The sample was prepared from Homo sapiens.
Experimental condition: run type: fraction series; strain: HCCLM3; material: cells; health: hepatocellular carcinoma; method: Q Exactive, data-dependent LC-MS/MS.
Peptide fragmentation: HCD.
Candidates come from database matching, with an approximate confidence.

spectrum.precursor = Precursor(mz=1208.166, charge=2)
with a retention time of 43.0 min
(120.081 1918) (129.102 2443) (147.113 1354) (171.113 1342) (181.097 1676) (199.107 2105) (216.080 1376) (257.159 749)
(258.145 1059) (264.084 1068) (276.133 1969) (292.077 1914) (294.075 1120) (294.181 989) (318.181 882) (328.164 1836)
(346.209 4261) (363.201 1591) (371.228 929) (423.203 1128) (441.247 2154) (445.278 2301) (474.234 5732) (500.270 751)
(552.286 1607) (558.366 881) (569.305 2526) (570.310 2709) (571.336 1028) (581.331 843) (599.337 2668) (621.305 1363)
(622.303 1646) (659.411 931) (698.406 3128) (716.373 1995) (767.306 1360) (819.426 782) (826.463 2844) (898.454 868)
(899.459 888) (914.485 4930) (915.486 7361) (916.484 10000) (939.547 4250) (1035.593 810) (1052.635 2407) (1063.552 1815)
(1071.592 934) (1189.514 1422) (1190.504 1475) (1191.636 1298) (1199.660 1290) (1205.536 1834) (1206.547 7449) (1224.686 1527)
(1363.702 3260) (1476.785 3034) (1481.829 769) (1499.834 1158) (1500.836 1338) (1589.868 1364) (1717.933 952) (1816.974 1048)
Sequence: KLEEVVQILGDKFPC(cam)TLVAQK [near certain]
Modifications: carbamidomethylation on C15; Molecular formula: C109H183N27O32S; Monoisotopic mass: 2414.3243 Da; Explained intensity: 54%; Backbone bonds with an ion: 16 of 20; Protein match: Inosine triphosphate pyrophosphatase (ITPA, Q9BY32); Organism: Homo sapiens
Assigned peaks: 147.11 = y1, 346.21 = y3, 445.28 = y4, 558.37 = y5, 659.41 = y6, 819.43 = y7, 916.48 = y8, 1063.55 = y9, 1191.64 = y10, 1363.70 = y12, 1476.79 = y13, 1589.87 = y14, 1717.93 = y15, 1816.97 = y16, 371.23 = b3, 500.27 = b4, 599.34 = b5, 698.41 = b6, 826.46 = b7, 939.55 = b8, 1052.64 = b9, 1224.69 = b11, 1499.83 = b13, 129.10 = y1-H2O, 257.16 = y2-H2O, 258.15 = y2-NH3, 899.46 = y8-NH3, 581.33 = b5-H2O, 1035.59 = b9-NH3, 1481.83 = b13-H2O, 1199.66 = precursor-NH3^2, 171.11 = LG internal, 474.23 = C(cam)TLV internal, 120.08 = F immonium, 1500.84 = b13 13C